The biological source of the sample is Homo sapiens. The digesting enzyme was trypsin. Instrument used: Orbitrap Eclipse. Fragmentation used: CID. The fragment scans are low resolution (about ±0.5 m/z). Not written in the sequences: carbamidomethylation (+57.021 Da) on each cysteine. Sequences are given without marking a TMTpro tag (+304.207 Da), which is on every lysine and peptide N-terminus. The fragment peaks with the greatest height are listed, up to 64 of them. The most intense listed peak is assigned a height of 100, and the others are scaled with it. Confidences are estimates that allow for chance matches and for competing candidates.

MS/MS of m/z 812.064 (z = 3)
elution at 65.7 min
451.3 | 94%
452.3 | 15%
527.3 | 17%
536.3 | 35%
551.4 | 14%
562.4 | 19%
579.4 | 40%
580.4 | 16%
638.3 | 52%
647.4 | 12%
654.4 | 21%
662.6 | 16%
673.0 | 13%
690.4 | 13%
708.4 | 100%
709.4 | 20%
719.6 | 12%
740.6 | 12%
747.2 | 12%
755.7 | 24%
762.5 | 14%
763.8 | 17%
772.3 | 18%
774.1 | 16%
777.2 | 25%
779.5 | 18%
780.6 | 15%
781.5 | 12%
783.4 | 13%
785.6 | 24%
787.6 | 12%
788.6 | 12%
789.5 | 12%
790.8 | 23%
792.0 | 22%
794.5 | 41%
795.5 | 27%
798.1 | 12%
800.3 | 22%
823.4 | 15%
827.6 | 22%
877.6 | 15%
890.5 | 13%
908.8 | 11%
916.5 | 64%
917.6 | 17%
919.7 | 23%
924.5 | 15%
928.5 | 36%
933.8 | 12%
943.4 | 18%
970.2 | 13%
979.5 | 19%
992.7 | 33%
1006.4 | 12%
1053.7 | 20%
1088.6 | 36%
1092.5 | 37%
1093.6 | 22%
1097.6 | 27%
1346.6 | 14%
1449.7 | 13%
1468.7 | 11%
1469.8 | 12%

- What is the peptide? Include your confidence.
  DMSPPFICEETDEQK
Confidence in the match: almost certain

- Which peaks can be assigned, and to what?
  451.3 = y1+ | 452.3 = y1+ iso1 | 527.3 = y6++ | 551.4 = b2+ | 562.4 = y2-NH3+ | 579.4 = y2+ | 580.4 = y2+ iso1 | 638.3 = b3+ | 690.4 = y3-H2O+ | 708.4 = y3+ | 709.4 = y3+ iso1 | 823.4 = y4+ | 924.5 = y5+ | 928.5 = b13++ | 979.5 = b6+ | 992.7 = b14++ | 1092.5 = b7+ | 1093.6 = b7+ iso1

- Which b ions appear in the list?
  b2, b3, b6, b7, b13 and b14.

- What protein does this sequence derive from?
  EH domain-binding protein 1 (EHBP1, Q8NDI1), residues 708 to 722.

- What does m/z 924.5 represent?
  m/z 924.5: y5+, the last 5 residues (TDEQK), charge 1+.